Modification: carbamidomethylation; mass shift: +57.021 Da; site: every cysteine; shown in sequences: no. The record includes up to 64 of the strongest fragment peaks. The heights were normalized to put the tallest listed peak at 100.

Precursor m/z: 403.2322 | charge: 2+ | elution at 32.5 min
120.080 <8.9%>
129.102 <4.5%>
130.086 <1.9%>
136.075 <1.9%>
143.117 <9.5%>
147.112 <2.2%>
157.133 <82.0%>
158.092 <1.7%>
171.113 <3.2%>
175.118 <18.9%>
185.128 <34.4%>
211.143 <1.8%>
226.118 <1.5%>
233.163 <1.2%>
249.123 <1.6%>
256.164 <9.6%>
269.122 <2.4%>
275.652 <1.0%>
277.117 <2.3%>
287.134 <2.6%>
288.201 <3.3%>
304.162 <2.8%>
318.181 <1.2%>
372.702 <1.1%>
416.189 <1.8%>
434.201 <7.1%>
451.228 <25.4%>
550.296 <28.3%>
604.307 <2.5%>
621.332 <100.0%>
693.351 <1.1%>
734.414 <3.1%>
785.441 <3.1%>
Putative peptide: ALAVFER (almost certain, 99%)
Theoretical neutral mass: 804.4494 Da | Cleavages seen: 6 of 6 | Species: Caenorhabditis elegans | Observed mass: 804.450 Da | Residues whose order the peaks leave open: none
Peak annotations: 175.118 y1+, 304.162 y2+, 451.228 y3+, 550.296 y4+, 275.652 y4++, 621.332 y5+, 734.414 y6+, 185.128 b2+, 256.164 b3+, 158.092 y1-NH3+, 287.134 y2-NH3+, 434.201 y3-NH3+, 604.307 y5-NH3+, 157.133 a2+, 143.117 int. AV-CO, 171.113 int. AV, 249.123 int. FE-CO, 277.117 int. FE, 318.181 int. AVF, 120.080 imm F

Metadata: The sample material stems from Caenorhabditis elegans. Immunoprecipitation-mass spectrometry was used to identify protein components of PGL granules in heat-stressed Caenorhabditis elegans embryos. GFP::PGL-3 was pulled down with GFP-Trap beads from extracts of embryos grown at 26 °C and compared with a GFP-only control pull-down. Recorded for this sample: material: embryos; treatment: heat stress (26 °C); extract: GFP-Trap immunoprecipitation. Peptides were generated by digestion with trypsin. Recorded with HCD fragmentation (instrument: Orbitrap Exploris 480).